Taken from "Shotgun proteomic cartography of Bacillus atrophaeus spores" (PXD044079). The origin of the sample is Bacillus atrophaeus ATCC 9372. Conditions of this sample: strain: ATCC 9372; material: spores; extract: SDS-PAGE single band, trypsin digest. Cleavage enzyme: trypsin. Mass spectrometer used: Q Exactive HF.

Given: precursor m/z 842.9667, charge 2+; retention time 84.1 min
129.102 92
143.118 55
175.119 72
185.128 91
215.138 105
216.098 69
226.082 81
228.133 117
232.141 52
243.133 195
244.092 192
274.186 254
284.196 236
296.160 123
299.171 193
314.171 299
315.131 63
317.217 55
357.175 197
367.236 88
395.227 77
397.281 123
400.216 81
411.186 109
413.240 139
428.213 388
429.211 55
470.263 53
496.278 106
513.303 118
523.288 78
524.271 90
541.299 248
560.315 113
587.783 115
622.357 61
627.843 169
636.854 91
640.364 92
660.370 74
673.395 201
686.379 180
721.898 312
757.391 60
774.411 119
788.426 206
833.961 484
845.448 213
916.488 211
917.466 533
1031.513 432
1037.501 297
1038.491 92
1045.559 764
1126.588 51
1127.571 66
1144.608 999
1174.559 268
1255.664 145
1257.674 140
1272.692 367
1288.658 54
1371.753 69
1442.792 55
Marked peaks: 175.12 (y1); 232.14 (y2); 560.32 (y5); 673.40 (y6); 788.43 (y7); 917.47 (y8); 1045.56 (y9); 523.29 (y9++); 1272.69 (y11); 636.85 (y11++); 1371.75 (y12); 686.38 (y12++); 1442.79 (y13); 721.90 (y13++); 243.13 (b2); 314.17 (b3); 413.24 (b4); 541.30 (b5); 640.36 (b6); 1255.66 (y11-NH3); 627.84 (y11-H2O++); 296.16 (b3-H2O); 395.23 (b4-H2O); 524.27 (b5-NH3); 622.36 (b6-H2O); 215.14 (a2); 513.30 (a5); 833.96 (precursor-H2O++); 216.10 (internal-TN); 228.13 (internal-VQ); 284.20 (internal-LAV)
Call: ELAVQVKEDITNIGR
Estimated probability: 99%
Calculated mass: 1683.9155 Da | Bonds covered: 11 of 14 | From protein: ATP-dependent RNA helicase DbpA (dbpA, A0ABN3ZFV8) | Precursor neutral mass: 1683.919 Da | Order not shown by the fragments: E1-L2, T11-I13
Probable second peptide in the scan: LANEILDAANNTGAAVK/2 at m/z 842.95, with 185.13 (b2); 299.17 (b3); 317.22 (y3); 428.21 (b4); 660.37 (y7); 774.41 (y8); 845.45 (y9); 916.49 (y10); 1031.51 (y11); 1257.67 (y13)